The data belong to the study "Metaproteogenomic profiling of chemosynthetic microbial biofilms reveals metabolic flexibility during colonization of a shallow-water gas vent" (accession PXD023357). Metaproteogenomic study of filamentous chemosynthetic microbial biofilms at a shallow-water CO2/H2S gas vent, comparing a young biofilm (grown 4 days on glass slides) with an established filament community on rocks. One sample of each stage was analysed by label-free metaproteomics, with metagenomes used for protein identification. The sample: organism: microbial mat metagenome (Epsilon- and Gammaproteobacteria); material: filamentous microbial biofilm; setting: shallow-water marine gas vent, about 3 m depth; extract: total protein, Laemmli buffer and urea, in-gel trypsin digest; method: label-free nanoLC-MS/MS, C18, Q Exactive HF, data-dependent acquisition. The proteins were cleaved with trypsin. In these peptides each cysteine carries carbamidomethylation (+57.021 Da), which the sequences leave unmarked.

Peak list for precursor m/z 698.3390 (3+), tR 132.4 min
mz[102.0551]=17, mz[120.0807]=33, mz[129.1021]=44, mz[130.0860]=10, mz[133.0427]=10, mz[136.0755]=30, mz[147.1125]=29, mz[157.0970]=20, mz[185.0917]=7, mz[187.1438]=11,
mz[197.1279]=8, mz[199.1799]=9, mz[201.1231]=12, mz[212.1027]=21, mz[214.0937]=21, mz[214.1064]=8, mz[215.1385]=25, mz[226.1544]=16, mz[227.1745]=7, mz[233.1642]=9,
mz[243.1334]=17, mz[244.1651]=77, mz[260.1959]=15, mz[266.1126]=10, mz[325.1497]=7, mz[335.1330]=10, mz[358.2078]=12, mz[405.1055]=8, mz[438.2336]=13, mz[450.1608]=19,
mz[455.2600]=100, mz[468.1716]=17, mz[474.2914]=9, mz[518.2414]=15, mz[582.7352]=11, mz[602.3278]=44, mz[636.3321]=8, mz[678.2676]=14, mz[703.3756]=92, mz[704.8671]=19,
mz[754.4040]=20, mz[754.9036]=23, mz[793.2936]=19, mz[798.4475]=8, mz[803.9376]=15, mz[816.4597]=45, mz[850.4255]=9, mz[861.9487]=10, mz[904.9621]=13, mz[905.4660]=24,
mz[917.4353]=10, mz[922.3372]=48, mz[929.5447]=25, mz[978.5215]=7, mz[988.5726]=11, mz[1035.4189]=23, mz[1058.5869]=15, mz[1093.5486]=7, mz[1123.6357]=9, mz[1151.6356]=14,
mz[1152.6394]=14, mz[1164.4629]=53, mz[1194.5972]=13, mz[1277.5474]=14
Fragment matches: 147.1125 y1, 244.1651 y2, 358.2078 y3, 455.2600 y4, 602.3278 y5, 703.3756 y6, 816.4597 y7, 929.5447 y8, 1058.5869 y9, 518.2414 b5, 678.2676 b6, 793.2936 b7, 922.3372 b8, 1035.4189 b9, 1164.4629 b10, 582.7352 b10++, 1277.5474 b11, 129.1021 y1-H2O, 130.0860 y1-NH3, 226.1544 y2-H2O, 438.2336 y4-NH3, 798.4475 y7-H2O, 850.4255 y15-H2O++, 187.1438 int. LT-CO, 197.1279 int. LT-H2O, 199.1799 int. LL-CO, 212.1027 int. PN, 215.1385 int. LT, 227.1745 int. LL, 243.1334 int. EL, 405.1055 int. CDE, 102.0551 E immonium, 120.0807 F immonium, 133.0427 C(cam) immonium
Sequence: KSCAACDELELLTFPNPK (confidence 0.99)
Theoretical neutral mass: 2091.9969 Da; Share of listed intensity explained: 69%; Bonds covered: 13 of 17; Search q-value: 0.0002; Neutral mass: 2091.995 Da; Stretches of unproven order: K1-A5